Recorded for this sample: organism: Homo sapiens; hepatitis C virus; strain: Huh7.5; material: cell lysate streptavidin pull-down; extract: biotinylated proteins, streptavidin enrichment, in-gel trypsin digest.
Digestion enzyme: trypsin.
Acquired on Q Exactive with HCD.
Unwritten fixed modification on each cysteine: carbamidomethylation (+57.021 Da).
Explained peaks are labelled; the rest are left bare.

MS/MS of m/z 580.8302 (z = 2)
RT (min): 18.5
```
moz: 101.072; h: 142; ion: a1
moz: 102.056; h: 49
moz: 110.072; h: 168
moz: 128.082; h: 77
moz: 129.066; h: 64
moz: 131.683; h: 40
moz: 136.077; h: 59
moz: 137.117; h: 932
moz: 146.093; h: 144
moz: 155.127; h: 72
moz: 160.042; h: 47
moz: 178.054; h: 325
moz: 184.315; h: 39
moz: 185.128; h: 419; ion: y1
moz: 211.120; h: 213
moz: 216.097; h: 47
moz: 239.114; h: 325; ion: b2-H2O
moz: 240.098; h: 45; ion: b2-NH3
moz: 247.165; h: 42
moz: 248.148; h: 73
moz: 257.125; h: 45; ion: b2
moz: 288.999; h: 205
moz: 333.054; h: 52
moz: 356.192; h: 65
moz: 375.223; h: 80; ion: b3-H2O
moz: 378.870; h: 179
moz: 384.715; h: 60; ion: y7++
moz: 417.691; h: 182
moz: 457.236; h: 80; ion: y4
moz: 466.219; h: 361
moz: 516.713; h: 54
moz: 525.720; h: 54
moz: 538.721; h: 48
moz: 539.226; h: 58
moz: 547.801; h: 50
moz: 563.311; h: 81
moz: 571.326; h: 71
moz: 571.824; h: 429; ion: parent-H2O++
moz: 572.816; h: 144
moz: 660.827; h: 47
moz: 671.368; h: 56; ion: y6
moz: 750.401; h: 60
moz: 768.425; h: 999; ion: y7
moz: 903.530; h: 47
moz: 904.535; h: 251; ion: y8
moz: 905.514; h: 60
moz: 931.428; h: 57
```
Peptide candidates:
#1 QQK[Label:13C(6)15N(2)]PTLSGQR[Label:13C(6)15N(4)] 0.99
Modified residues: a heavy SILAC label on K3 and a heavy SILAC label on R10
Chemical formula: C35[13C]12H83N11[15N]6O16
Theoretical neutral mass: 1159.6428 Da
Bond coverage: 5 of 9
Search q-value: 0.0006
From protein: eIF5-mimic protein 2 (BZW1, Q7L1Q6)
Position in protein: 6-15
Observed mass: 1159.646 Da
Order not shown by the fragments: T5-L6, S7-Q9